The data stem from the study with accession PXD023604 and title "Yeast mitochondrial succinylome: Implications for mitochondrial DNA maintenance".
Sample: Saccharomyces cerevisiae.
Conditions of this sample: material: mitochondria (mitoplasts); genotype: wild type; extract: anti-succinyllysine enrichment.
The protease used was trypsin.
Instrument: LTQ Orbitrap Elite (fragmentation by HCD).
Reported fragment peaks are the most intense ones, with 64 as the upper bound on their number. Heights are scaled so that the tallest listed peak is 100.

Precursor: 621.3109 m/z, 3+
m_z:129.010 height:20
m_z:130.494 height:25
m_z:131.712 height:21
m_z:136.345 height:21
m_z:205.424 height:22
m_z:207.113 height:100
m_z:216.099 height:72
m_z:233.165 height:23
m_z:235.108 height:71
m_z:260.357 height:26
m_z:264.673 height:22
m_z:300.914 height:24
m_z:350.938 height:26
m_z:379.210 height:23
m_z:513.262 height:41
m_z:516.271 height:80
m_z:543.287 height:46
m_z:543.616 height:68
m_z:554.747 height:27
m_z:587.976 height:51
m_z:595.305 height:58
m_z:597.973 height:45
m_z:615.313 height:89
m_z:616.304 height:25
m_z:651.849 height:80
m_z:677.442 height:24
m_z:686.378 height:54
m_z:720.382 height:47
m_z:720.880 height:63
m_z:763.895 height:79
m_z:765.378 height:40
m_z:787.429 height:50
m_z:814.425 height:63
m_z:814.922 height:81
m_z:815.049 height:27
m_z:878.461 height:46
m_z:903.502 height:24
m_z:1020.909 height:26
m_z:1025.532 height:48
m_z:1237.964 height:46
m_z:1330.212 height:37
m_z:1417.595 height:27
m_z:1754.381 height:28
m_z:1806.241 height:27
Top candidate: AYTSHLSSK[+100.0160]TGLHFGR (confidence 0.99)
PTMs: succinylation on K9; Monoisotopic mass: 1860.9119 Da; Backbone bonds with an ion: 9 of 15; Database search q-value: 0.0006; Taxon: Saccharomyces cerevisiae; Neutral mass: 1860.911 Da
Peaks accounted for:
m_z:129.010 height:20 assignment:n/a
m_z:130.494 height:25 assignment:n/a
m_z:131.712 height:21 assignment:n/a
m_z:136.345 height:21 assignment:n/a
m_z:205.424 height:22 assignment:n/a
m_z:207.113 height:100 assignment:a2
m_z:216.099 height:72 assignment:n/a
m_z:233.165 height:23 assignment:n/a
m_z:235.108 height:71 assignment:b2
m_z:260.357 height:26 assignment:n/a
m_z:264.673 height:22 assignment:n/a
m_z:300.914 height:24 assignment:n/a
m_z:350.938 height:26 assignment:n/a
m_z:379.210 height:23 assignment:y3
m_z:513.262 height:41 assignment:n/a
m_z:516.271 height:80 assignment:y4
m_z:543.287 height:46 assignment:n/a
m_z:543.616 height:68 assignment:n/a
m_z:554.747 height:27 assignment:n/a
m_z:587.976 height:51 assignment:n/a
m_z:595.305 height:58 assignment:y10++
m_z:597.973 height:45 assignment:n/a
m_z:615.313 height:89 assignment:precursor-H2O+++
m_z:616.304 height:25 assignment:n/a
m_z:651.849 height:80 assignment:y11++
m_z:677.442 height:24 assignment:n/a
m_z:686.378 height:54 assignment:y6
m_z:720.382 height:47 assignment:y12++
m_z:720.880 height:63 assignment:y12++ 13C
m_z:763.895 height:79 assignment:y13++
m_z:765.378 height:40 assignment:n/a
m_z:787.429 height:50 assignment:y7
m_z:814.425 height:63 assignment:y14++
m_z:814.922 height:81 assignment:y14++ 13C
m_z:815.049 height:27 assignment:n/a
m_z:878.461 height:46 assignment:n/a
m_z:903.502 height:24 assignment:n/a
m_z:1020.909 height:26 assignment:n/a
m_z:1025.532 height:48 assignment:n/a
m_z:1237.964 height:46 assignment:n/a
m_z:1330.212 height:37 assignment:n/a
m_z:1417.595 height:27 assignment:n/a
m_z:1754.381 height:28 assignment:n/a
m_z:1806.241 height:27 assignment:n/a